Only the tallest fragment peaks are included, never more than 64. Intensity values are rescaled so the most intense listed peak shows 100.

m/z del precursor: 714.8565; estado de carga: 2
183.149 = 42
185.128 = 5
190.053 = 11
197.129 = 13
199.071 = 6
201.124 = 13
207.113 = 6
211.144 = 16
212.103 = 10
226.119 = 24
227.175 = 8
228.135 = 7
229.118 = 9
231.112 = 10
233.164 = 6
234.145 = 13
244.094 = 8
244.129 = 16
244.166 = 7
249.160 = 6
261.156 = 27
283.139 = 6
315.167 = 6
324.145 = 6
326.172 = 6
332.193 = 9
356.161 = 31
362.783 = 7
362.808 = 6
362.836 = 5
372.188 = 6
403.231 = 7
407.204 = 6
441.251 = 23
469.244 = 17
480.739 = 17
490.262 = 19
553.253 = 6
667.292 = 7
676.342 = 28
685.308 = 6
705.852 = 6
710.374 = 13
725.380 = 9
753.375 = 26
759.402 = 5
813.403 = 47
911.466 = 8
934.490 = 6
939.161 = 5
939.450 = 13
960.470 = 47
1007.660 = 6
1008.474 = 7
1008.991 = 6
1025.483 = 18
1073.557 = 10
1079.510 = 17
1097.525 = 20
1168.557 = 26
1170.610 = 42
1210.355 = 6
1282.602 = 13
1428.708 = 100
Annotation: 183.149: int PI-CO, 211.144: int PI, 231.112: a2, 244.129: y2-NH3, 261.156: y2, 315.167: y3-NH3, 324.145: int HW, 332.193: y3, 356.161: b3, 403.231: y4, 407.204: y7(2+), 441.251: a4, 469.244: b4, 480.739: y8(2+), 490.262: y5, 676.342: y6, 705.852: precursor-H2O(2+), 725.380: a6, 753.375: b6, 813.403: y7, 939.450: b7, 960.470: y8, 1008.474: b8-H2O, 1073.557: y9, 1079.510: b9-H2O, 1097.525: b9, 1168.557: b10, 1170.610: y10, 1282.602: b11, 1428.708: precursor
Best hit: [Gln->pyro-Glu]-QFPIFHWSAANK
Est. probability: 99%
Modified residues: cyclisation to pyroglutamate on the N-terminus
Calculated monoisotopic mass: 1427.6986 Da
Precursor mass error: -0.1 ppm
Intensity explained: 70%
Source protein: COPII coat assembly protein SEC16 (SEC16, P48415)
Location: 992-1003
Species: Saccharomyces cerevisiae
Residues the ladder does not order: Q1-F2

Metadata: The sample material stems from Saccharomyces cerevisiae. Sample conditions: material: affinity pull-down eluate. The enzyme used for digestion was trypsin. What were the spectra measured on? Orbitrap Fusion Lumos. Where isotope peaks gave a fragment's charge, it was converted to its singly charged m/z.